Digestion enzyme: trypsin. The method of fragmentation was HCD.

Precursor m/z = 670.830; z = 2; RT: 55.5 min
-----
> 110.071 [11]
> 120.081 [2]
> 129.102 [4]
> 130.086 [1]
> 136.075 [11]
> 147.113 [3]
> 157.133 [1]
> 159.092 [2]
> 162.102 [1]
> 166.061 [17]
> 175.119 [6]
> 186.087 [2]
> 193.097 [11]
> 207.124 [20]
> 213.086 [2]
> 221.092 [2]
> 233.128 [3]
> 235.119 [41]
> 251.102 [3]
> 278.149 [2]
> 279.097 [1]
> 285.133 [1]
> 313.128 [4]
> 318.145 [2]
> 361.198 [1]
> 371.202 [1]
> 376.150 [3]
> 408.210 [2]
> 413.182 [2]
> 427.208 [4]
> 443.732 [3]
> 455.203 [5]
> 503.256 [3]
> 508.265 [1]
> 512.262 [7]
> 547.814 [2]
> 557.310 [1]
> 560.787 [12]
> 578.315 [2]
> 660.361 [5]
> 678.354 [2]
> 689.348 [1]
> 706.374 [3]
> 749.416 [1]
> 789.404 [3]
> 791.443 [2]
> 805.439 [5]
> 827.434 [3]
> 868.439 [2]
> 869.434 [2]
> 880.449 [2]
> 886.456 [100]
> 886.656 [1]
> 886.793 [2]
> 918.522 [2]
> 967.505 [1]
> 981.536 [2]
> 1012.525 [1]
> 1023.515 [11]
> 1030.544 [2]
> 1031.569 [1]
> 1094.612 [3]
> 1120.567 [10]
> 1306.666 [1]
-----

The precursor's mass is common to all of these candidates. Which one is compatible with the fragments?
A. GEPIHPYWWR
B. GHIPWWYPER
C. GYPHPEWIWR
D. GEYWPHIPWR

C. Count of matched b and y ions: 2 for A, 1 for B, 13 for C and 3 for D.

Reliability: 99%
Marked peaks:
mz,ion
886.456,y6
235.119,internal-PH
207.124,internal-PH-28
560.787,y8^2+
136.075,imm(Y)
193.097,a2
1023.515,y7
110.071,imm(H)
1120.567,y8
512.262,y7^2+
175.119,y1
660.361,y4
455.203,b4
427.208,a4
789.404,y5
503.256,y7-18^2+
443.732,y6^2+
221.092,b2
318.145,b3
869.434,y6-17
868.439,y6-18
413.182,internal-PEW
159.092,imm(W)
361.198,y2